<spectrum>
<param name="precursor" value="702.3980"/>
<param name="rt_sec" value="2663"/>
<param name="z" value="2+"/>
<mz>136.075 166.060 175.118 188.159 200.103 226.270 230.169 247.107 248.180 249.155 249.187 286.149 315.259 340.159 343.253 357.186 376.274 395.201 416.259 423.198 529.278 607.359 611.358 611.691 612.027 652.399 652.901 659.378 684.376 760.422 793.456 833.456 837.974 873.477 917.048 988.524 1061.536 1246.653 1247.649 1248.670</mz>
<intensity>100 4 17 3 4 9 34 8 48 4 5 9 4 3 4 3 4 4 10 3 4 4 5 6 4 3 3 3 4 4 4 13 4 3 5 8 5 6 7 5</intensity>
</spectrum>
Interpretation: [+229.1629]-IGMGATLDIQR - 0.99
Modifications: a TMT 6/10/11-plex tag on the N-terminus
Elemental formula: C57[13C]4H107N16[15N]O18S
Calculated monoisotopic mass: 1402.7805 Da
Error: +0.7 ppm
Matched intensity: 27%
Bonds covered: 6 of 10
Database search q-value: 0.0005
Organism: Homo sapiens
Assigned peaks: 175.118 y1; 230.169 whole tag; 286.149 y2-NH3; 315.259 a1; 343.253 b1; 416.259 y3; 659.378 b5; 760.422 b6; 873.477 y8; 988.524 b8; 1061.536 y10

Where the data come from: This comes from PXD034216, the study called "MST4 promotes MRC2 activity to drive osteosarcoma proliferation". Taxonomy: Homo sapiens. Experimental condition: strain: SaOS-2; material: osteosarcoma cells; tmt mix: MST4 overexpression and empty vector control, three replicates each. Proteolytic enzyme: trypsin. Measured on Orbitrap Fusion (HCD).